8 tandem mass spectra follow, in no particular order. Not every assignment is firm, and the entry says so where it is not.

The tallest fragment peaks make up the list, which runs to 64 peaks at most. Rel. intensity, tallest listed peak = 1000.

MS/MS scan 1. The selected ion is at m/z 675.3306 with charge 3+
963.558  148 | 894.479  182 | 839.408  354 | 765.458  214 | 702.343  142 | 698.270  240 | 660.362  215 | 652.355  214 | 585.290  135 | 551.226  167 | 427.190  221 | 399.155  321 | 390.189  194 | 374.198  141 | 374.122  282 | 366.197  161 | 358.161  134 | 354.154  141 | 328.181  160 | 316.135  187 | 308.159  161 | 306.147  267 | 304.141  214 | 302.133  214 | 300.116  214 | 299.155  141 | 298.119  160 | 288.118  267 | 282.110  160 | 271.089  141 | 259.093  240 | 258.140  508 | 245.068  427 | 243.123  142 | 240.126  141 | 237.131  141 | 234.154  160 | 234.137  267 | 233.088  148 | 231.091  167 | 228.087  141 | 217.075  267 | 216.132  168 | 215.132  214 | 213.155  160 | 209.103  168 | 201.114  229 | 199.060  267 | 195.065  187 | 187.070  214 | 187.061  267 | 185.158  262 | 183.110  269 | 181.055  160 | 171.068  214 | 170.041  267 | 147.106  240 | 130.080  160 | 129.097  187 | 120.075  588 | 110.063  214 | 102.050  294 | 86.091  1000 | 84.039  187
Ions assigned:
652.36: y6
765.46: y7
894.48: y8
399.16: b4
216.13: y2-H2O
698.27: b7-H2O
First choice: [-17.0265]-QTGESTEISVDELSAFISK (60%) / none of these (40%)

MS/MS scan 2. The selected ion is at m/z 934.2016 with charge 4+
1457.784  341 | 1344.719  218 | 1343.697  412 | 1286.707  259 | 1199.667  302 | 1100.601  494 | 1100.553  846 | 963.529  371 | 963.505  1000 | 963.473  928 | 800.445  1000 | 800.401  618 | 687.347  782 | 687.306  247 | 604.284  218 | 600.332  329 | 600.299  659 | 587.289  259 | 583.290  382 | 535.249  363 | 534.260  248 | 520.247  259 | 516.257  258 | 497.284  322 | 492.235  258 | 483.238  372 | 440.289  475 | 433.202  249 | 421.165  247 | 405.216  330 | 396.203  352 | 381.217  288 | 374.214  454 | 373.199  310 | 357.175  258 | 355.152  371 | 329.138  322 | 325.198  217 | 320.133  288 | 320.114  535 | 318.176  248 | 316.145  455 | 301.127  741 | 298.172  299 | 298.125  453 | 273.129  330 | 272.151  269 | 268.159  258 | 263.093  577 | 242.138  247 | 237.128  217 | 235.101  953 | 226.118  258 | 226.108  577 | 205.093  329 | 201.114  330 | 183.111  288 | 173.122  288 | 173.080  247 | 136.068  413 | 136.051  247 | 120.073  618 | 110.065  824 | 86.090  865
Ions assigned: -
First choice: no reliable match

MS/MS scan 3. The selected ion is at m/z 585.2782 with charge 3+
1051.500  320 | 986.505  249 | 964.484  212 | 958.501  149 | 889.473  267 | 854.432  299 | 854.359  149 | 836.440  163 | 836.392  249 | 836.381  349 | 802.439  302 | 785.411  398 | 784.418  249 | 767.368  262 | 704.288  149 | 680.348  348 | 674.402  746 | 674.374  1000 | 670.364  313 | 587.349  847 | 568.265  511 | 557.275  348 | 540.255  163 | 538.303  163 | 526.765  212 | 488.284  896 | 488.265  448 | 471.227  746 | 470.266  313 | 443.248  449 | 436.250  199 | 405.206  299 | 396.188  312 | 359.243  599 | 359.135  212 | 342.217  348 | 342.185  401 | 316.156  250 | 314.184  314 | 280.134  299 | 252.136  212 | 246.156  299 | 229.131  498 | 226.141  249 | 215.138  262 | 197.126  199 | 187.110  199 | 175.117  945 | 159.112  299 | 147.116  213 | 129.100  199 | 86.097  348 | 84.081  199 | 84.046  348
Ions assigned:
175.12: y1
246.16: y2
359.24: y3
488.28: y4
587.35: y5
674.37: y6
802.44: y7
889.47: y8
342.19: b3
471.23: b4
229.13: y2-NH3
342.22: y3-NH3
470.27: y4-H2O
784.42: y7-H2O
785.41: y7-NH3
958.50: y9-H3PO4
680.35: b6-H2O
767.37: b7-H3PO4
86.10: L/I immonium
First choice: RNAENIS[+79.9663]SQSVEIAR (95%)
Intensity explained: 49%
Protein: Uncharacterized protein YceH (yceH, O34833)

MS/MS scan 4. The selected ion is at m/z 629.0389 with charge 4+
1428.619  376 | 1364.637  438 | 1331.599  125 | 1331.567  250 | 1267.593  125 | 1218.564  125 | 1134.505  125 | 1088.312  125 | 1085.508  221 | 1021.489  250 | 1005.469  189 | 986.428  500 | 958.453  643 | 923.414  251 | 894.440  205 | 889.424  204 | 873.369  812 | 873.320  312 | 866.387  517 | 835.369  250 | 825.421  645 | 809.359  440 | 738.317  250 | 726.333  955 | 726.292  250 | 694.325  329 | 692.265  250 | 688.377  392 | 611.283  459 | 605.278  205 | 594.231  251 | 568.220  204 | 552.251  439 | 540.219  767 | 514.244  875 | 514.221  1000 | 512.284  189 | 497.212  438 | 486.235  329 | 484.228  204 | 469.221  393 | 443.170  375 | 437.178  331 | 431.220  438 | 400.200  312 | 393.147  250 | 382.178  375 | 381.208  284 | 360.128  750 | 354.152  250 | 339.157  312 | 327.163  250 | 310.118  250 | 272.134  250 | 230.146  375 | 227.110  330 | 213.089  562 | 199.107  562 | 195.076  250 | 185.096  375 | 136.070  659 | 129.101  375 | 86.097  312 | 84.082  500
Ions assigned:
889.42: y8
1331.60: y12
1428.62: y13
272.13: b2
400.20: b3
514.24: b4
611.28: b5
873.37: b7
437.18: b7 2+
986.43: b8
1085.51: b9
825.42: y8-CH4SO
1267.59: y12-CH4SO
382.18: b3-H2O
497.21: b4-NH3
809.36: b7-CH4SO
310.12: internal-DHG
84.08: K-NH3 immonium
86.10: L/I immonium
First choice: DRQNPDM[+15.9949]LVPPETDHGTVSNM[+15.9949]K (90%)
Intensity explained: 31%
Protein: Oxalate decarboxylase OxdC (oxdC, O34714)

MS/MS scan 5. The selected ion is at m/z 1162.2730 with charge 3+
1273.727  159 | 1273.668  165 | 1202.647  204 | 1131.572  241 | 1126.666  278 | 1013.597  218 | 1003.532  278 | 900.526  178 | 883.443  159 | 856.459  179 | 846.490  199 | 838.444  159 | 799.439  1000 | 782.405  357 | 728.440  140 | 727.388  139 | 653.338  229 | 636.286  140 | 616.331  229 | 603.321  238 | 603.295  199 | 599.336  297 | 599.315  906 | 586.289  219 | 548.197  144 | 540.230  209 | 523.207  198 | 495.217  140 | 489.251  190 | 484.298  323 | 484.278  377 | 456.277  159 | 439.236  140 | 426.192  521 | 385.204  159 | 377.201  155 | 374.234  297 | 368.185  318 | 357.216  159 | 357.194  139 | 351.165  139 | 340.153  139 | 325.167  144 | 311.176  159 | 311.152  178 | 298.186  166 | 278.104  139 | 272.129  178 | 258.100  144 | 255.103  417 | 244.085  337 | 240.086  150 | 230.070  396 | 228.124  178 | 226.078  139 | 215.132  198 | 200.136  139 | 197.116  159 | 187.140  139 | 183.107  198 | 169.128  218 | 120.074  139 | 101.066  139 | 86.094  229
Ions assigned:
374.23: y3
603.32: y5
799.44: y7
1126.67: y10
484.30: b4
599.32: b5
1003.53: b8
1131.57: b9
1202.65: b10
357.22: y3-NH3
586.29: y5-NH3
782.41: y7-NH3
883.44: y8-NH3
856.46: b7-H2O
311.18: internal-PVN
86.09: L/I immonium
First choice: DRLVDKFEQAVNDGDQDQIATLLTPVNDNLK (60%) / none of these (40%)

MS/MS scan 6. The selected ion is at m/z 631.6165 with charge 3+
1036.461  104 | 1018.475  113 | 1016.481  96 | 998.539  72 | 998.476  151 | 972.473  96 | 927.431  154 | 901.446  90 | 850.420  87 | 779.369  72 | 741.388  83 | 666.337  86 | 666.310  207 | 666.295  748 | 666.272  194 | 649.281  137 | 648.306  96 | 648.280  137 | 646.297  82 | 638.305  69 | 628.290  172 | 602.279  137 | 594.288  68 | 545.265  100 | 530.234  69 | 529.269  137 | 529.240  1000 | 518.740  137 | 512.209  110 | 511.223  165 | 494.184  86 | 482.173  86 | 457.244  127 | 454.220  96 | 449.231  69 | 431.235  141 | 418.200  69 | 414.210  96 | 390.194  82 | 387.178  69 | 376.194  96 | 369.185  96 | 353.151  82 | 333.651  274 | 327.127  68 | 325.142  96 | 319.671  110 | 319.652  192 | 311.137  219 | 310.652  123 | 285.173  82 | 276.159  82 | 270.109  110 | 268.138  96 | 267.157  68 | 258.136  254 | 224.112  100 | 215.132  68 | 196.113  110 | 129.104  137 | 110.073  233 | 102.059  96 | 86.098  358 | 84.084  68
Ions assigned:
276.16: y2
414.21: b3
529.24: b4
666.30: b5
333.65: b5 2+
779.37: b6
390.19: b6 2+
850.42: b7
454.22: b8 2+
1036.46: b9
518.74: b9 2+
129.10: y1-H2O
545.27: y5-H3PO4
646.30: y6-H3PO4
1016.48: y10-H3PO4
267.16: b2-H2O
268.14: b2-NH3
511.22: b4-H2O
512.21: b4-NH3
648.28: b5-H2O
649.28: b5-NH3
325.14: b5-NH3 2+
1018.48: b9-H2O
638.31: a5
86.10: L/I immonium
110.07: H immonium
First choice: QREDHIAGEITS[+79.9663]AEEK (80%) / QREDHIAGEIT[+79.9663]SAEEK (20%)
Protein: ATP synthase subunit b (atpF, P37814)

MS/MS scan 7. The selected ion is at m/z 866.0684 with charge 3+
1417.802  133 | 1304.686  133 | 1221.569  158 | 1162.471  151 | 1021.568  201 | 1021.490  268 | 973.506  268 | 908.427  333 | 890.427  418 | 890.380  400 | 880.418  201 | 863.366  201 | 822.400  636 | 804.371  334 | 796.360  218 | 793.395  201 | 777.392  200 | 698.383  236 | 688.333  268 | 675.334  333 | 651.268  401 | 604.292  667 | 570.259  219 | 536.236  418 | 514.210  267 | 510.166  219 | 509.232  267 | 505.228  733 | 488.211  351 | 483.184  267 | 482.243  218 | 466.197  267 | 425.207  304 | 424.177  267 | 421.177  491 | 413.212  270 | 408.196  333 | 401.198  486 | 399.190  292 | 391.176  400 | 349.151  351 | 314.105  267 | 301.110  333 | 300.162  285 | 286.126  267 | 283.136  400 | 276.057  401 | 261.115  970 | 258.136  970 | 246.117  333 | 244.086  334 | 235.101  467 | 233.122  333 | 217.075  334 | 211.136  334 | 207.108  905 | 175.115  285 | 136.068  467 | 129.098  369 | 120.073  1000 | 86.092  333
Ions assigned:
391.18: y3
505.23: y4
604.29: y5
675.33: y6
822.40: y7
908.43: b8
1021.49: b9
804.37: b7-NH3
1221.57: b11-H2O
880.42: a8
First choice: IPYFQDGSIMSFDC[+57.0215]LFAVNDEK (90%)
Intensity explained: 18%
Protein: Uncharacterized ATPase YjoB (yjoB, O34703)

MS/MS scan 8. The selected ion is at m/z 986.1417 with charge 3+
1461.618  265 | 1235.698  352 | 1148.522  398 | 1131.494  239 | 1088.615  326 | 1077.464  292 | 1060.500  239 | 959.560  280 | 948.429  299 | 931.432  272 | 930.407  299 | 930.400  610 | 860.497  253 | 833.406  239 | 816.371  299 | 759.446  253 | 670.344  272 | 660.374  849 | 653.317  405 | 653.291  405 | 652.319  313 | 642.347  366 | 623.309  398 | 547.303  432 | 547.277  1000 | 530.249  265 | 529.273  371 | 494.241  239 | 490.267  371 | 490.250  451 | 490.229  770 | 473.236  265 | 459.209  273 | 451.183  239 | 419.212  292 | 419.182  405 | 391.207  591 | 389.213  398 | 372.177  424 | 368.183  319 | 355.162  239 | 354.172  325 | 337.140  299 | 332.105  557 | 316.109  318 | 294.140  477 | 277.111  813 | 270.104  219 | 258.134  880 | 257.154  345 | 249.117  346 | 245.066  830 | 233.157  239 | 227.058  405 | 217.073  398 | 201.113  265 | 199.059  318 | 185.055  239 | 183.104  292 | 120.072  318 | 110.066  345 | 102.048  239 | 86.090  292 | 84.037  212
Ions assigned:
389.21: y3
490.27: y4
547.28: y5
660.37: y6
759.45: y7
860.50: y8
959.56: y9
1088.62: y10
1235.70: y11
670.34: b6
833.41: b7
948.43: b8
1077.46: b9
1148.52: b10
473.24: y4-NH3
529.27: y5-H2O
530.25: y5-NH3
642.35: y6-H2O
419.21: b4-NH3
490.25: b5-NH3
652.32: b6-H2O
653.32: b6-NH3
816.37: b7-NH3
930.41: b8-H2O
1131.49: b10-NH3
1461.62: b13-H2O
First choice: QLGHAYYDEASEDEIFEVTVIGTNQK (99%)
Intensity explained: 39%
Protein: Cell division protein FtsA (ftsA, P28264)

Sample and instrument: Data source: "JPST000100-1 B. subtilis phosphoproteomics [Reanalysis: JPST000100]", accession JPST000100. The sample was taken from Bacillus subtilis. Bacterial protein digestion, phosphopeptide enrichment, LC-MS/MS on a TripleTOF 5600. The digestion used trypsin. What were the spectra measured on? TripleTOF 5600.